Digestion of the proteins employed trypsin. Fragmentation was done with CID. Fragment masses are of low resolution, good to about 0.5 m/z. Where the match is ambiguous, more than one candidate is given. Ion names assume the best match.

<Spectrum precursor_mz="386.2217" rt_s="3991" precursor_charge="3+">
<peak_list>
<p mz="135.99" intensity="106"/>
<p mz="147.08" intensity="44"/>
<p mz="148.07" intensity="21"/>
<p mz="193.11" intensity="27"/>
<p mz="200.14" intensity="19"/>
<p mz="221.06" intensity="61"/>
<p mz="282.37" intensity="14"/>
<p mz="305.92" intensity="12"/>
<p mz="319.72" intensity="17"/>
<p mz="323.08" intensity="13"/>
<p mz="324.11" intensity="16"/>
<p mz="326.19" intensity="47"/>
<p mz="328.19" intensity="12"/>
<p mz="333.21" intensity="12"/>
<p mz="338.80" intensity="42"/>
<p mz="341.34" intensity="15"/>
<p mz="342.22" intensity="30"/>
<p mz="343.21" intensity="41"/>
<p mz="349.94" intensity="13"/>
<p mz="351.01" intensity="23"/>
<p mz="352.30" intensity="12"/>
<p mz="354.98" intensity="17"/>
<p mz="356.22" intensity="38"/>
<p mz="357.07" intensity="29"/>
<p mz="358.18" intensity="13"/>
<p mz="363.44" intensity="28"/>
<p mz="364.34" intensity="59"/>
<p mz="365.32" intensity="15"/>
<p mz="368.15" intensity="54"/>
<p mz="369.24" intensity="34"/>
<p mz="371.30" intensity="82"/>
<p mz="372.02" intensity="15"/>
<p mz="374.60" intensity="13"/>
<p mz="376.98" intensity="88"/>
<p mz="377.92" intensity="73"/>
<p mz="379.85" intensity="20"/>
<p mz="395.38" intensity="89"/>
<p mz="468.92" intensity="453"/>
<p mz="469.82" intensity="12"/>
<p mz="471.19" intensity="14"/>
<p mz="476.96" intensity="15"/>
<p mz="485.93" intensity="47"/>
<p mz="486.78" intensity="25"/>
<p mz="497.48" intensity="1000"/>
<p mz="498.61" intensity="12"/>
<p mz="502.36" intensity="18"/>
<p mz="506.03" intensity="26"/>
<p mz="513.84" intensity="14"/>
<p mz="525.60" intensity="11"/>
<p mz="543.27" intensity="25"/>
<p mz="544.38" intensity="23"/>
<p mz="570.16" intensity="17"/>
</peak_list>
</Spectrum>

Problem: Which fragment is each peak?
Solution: 135.99 [immonium Y] | 147.08 [y1] | 193.11 [a2] | 221.06 [b2] | 338.80 [y5(2+)] | 368.15 [b3] | 395.38 [y6(2+)] | 468.92 [y7(2+)] | 497.48 [y8(2+)]

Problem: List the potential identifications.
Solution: YGFIIRYPK 0.99

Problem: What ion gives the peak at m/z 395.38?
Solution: For m/z 395.38, the assignment is y6(2+): the last 6 residues (IIRYPK), charge 2+.

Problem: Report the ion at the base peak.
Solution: The ion y8(2+) gives the peak at m/z 497.48; it corresponds to the last 8 residues (GFIIRYPK), charge 2+.

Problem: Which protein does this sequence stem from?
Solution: Putative carboxypeptidase YodJ (yodJ, O34866), residues 222 to 230.

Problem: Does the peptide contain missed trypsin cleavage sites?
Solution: 1 altogether: after R6.